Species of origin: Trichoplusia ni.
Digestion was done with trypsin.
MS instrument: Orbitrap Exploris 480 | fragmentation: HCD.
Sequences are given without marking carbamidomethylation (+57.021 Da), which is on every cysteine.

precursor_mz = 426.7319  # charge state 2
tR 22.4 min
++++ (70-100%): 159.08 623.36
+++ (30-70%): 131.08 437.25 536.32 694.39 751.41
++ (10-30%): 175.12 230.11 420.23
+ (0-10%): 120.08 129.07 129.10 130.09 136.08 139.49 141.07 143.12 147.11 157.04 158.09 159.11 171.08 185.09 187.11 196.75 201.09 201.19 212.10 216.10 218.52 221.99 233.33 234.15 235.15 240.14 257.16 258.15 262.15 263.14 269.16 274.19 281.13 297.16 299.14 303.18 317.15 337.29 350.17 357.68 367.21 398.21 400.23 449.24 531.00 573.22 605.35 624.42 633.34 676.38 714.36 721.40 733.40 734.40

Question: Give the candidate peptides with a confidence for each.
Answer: TGASVYVR
Confidence in the match: firm, 99%

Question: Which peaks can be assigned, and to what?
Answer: {"175.12": "y1", "274.19": "y2", "437.25": "y3", "536.32": "y4", "623.36": "y5", "694.39": "y6", "751.41": "y7", "159.08": "b2", "230.11": "b3", "317.15": "b4", "158.09": "y1-17", "257.16": "y2-17", "420.23": "y3-17", "605.35": "y5-18", "303.18": "y5-18^2", "676.38": "y6-18", "733.40": "y7-18", "367.21": "y7-18^2", "141.07": "b2-18", "212.10": "b3-18", "299.14": "b4-18", "398.21": "b5-18", "131.08": "a2", "129.07": "int(GA)", "159.11": "int(SV-28)", "187.11": "int(SV)", "216.10": "int(GAS)", "235.15": "int(VY-28)", "240.14": "int(ASV-18)", "258.15": "int(ASV)", "263.14": "int(VY)", "350.17": "int(SVY)", "449.24": "int(SVYV)", "136.08": "Imm-Y"}

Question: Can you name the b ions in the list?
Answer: b2, b3 and b4.

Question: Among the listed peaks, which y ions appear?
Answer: y1, y2, y3, y4, y5, y6 and y7.